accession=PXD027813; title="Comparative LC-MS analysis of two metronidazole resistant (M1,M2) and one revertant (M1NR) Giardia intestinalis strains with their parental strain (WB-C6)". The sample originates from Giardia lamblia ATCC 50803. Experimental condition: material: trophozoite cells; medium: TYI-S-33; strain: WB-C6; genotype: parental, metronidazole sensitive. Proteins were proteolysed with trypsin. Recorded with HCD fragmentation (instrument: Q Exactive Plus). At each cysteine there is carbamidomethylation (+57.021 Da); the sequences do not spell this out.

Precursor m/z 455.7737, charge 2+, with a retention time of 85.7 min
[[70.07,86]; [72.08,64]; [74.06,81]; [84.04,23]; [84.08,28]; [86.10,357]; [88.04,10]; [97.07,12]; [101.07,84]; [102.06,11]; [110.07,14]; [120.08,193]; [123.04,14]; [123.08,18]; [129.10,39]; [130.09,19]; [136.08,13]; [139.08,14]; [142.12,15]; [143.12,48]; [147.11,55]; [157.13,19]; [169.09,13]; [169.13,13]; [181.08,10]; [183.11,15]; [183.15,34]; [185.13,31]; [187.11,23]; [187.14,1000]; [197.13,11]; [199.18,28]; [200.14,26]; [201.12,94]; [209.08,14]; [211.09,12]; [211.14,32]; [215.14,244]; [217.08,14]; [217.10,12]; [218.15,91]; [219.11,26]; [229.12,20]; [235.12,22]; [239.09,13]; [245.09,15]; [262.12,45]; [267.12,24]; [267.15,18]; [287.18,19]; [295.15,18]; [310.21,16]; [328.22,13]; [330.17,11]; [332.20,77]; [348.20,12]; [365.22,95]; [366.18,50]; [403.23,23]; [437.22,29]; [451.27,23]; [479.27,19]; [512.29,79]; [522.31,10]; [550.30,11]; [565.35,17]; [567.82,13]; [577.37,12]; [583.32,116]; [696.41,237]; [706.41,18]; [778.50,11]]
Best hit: TLLAFFAK (99%)
Modifications: none | Calculated mass: 909.5324 Da | Error: +0.5 ppm | Bond coverage: 6 of 7 | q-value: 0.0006 | From protein: ornithine carbamoyltransferase (GL50803_0010311, E2RTT6) | Position in protein: 45-52 | Observed mass: 909.533 Da
Peak annotations: 147.11 is y1, 218.15 is y2, 365.22 is y3, 512.29 is y4, 583.32 is y5, 696.41 is y6, 215.14 is b2, 328.22 is b3, 129.10 is y1-H2O, 130.09 is y1-NH3, 200.14 is y2-H2O, 201.12 is y2-NH3, 197.13 is b2-H2O, 310.21 is b3-H2O, 74.06 is a1, 187.14 is a2, 157.13 is internal-LA-CO, 185.13 is internal-LA, 219.11 is internal-AF, 267.15 is internal-FF-CO, 295.15 is internal-FF, 332.20 is internal-LAF, 366.18 is internal-AFF, 437.22 is internal-AFFA, 479.27 is internal-LAFF, 84.08 is Imm-K-NH3, 86.10 is Imm-L/I, 120.08 is Imm-F